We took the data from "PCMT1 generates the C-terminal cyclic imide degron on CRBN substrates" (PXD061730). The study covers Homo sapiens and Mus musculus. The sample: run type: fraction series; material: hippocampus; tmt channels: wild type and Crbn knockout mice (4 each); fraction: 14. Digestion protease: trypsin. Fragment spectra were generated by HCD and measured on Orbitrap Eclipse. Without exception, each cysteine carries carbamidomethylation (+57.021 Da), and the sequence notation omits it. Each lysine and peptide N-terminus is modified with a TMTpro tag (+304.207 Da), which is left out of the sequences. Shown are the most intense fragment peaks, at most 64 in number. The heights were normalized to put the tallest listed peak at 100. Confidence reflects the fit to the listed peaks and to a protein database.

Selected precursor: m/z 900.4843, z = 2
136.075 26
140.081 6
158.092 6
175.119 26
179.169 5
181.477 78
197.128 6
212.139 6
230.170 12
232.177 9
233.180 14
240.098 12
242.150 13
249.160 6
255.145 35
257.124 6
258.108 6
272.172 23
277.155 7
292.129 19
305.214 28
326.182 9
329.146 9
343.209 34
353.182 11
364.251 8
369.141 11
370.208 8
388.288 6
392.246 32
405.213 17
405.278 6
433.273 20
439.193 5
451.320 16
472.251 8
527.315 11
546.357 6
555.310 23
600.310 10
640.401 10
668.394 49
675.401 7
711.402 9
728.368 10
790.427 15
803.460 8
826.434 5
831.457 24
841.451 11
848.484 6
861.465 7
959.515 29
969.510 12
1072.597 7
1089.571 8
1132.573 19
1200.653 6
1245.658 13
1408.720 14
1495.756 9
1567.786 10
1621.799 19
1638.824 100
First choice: SYLYQLQQEAPR
Confidence: 99%
Close rivals: none
Modifications: only the fixed ones; Formula: C75[13C]7H127N19[15N]2O24; Monoisotopic mass: 1798.9538 Da; Intensity explained: 59%; Backbone bonds with an ion: 11 of 11
Marked peaks: imm Y (136.075), y(1)-NH3 (158.092), y(1) (175.119), internal-QE-H2O (240.098), internal-QL (242.150), internal-YL-CO (249.160), y(2)-NH3 (255.145), internal-QQ (257.124), internal-QE (258.108), y(2) (272.172), internal-YL (277.155), internal-YQ (292.129), tag ion (305.214), y(3)-NH3 (326.182), internal-QEA (329.146), y(3) (343.209), a(1) (364.251), internal-QLQ (370.208), b(1) (392.246), internal-LYQ (405.213), y(4) (472.251), a(2) (527.315), b(2) (555.310), y(5) (600.310), a(3) (640.401), b(3) (668.394), y(6) (728.368), a(4) (803.460), b(4) (831.457), y(7) (841.451), b(5) (959.515), y(8) (969.510), b(6) (1072.597), y(9) (1132.573), b(7) (1200.653), y(10) (1245.658), y(11) (1408.720)